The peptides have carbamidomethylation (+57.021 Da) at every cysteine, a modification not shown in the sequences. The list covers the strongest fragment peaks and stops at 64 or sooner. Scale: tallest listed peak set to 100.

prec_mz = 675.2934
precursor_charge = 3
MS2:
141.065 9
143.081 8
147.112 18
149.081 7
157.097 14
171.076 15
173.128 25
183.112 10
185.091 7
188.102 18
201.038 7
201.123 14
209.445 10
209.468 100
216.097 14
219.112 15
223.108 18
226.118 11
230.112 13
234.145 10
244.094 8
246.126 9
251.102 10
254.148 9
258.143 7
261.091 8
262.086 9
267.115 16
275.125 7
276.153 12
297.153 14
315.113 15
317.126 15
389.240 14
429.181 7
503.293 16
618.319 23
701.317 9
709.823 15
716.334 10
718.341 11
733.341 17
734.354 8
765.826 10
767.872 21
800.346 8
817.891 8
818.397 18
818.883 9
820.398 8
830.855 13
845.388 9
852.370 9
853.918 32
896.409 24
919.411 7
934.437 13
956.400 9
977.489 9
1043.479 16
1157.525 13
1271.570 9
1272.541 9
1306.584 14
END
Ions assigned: 147.112 y1 | 503.293 y4 | 618.319 y5 | 733.341 y6 | 896.409 y7 | 1043.479 y8 | 1157.525 y9 | 1271.570 y10 | 830.855 y13^2 | 201.123 b2 | 183.112 b2-H2O | 173.128 a2 | 734.354 y6 isotope
Peptide call: ISYMEENNFYDN[Deamidated]NNKK
Est. probability: 0.70
Also possible: ISYMEENNFYDNN[Deamidated]NKK, probability 0.25
The fragments leave the site open.

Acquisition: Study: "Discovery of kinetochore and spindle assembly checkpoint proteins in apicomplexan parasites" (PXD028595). Biological source: Plasmodium berghei anka. Experimental condition: strain: ANKA; extract: immunoprecipitation (on-bead digest). Recorded on Q Exactive HF.